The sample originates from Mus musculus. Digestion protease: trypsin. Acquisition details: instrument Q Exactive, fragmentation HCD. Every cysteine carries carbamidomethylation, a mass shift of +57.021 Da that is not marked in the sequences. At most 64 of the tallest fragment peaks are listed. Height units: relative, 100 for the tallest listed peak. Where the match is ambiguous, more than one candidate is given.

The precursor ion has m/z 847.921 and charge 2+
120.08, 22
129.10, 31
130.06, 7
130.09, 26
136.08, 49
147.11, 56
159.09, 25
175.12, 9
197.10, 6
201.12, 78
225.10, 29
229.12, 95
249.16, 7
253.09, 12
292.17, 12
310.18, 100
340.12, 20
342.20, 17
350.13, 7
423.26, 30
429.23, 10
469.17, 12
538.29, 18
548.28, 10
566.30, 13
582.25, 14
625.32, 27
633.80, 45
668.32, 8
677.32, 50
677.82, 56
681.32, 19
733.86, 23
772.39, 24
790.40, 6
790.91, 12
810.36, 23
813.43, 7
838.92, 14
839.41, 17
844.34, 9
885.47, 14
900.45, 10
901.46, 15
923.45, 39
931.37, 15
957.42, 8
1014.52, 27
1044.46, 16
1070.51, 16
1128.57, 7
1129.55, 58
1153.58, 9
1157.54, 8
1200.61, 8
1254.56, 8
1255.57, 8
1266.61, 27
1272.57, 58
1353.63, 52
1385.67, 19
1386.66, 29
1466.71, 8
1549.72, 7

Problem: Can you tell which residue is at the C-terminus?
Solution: Lysine (K).

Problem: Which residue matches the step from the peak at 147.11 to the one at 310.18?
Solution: The step is 163.07; tyrosine (Y) has residue mass 163.06 and matches it.

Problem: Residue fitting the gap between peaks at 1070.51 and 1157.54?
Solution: Gap of 87.03 observed, consistent with residue mass 87.03 for serine (S).

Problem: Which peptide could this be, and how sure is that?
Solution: DLISHDELFSDIYK, 99%

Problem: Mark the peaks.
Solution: 120.08 imm(F); 129.10 y1-H2O; 130.09 y1-NH3; 136.08 imm(Y); 147.11 y1; 197.10 internal SH-CO; 201.12 a2; 225.10 internal SH; 229.12 b2; 253.09 internal HD; 292.17 y2-H2O; 310.18 y2; 340.12 internal SHD; 342.20 b3; 350.13 internal FSD; 423.26 y3; 429.23 b4; 469.17 internal SHDE; 548.28 b5-H2O; 566.30 b5; 625.32 y5; 633.80 y10^2; 668.32 y11-H2O^2; 677.32 y11^2; 677.82 y11^2 iso1; 681.32 b6; 733.86 y12^2; 772.39 y6; 790.40 y13^2; 790.91 y13^2 iso1; 810.36 b7; 838.92 precursor-H2O^2; 839.41 precursor-NH3^2; 885.47 y7; 923.45 b8; 1014.52 y8; 1070.51 b9; 1129.55 y9; 1157.54 b10; 1254.56 b11-H2O; 1255.57 b11-H2O iso1; 1266.61 y10; 1272.57 b11; 1353.63 y11; 1385.67 b12; 1386.66 b12 iso1; 1466.71 y12

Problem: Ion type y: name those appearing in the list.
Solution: y1, y2, y3, y5, y6, y7, y8, y9, y10, y11, y12 and y13.